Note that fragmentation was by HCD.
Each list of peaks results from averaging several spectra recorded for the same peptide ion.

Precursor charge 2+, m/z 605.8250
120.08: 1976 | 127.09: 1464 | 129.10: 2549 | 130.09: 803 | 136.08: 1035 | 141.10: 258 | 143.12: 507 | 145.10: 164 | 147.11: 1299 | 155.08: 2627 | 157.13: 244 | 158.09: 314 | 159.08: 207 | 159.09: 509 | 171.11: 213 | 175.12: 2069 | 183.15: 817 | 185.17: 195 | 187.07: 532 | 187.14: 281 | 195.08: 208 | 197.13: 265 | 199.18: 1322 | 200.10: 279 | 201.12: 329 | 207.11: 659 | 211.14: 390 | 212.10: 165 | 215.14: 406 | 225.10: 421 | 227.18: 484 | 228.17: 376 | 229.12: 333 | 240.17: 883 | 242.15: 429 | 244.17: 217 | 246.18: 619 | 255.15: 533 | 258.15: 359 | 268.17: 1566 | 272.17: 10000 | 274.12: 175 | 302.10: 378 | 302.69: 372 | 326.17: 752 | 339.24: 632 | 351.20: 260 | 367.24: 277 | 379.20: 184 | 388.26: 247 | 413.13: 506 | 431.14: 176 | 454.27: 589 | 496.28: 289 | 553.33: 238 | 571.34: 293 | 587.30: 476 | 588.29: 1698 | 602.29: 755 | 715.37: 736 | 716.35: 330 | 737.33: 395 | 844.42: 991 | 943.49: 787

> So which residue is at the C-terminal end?
Arginine, R.

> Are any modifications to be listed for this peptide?
No.

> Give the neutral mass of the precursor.
Applying (m/z − 1.00728) × 2 yields 1209.635 Da.

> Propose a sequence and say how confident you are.
GPIVEISGADPR [almost certain]

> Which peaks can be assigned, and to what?
127.09 [a2] | 155.08 [b2] | 158.09 [y1-NH3] | 159.08 [internal-AD-CO] | 175.12 [y1] | 183.15 [internal-PI-CO] | 187.07 [internal-AD] | 201.12 [internal-IS] | 211.14 [internal-PI] | 229.12 [internal-VE] | 240.17 [a3] | 255.15 [y2-NH3] | 258.15 [internal-ISG] | 268.17 [b3] | 272.17 [y2] | 339.24 [a4] | 367.24 [b4] | 496.28 [b5] | 602.29 [y6] | 715.37 [y7] | 844.42 [y8] | 943.49 [y9]

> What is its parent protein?
Endolytic peptidoglycan transglycosylase RlpA (rlpA, P10100), residues 38 to 49.

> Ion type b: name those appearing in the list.
b2, b3, b4 and b5.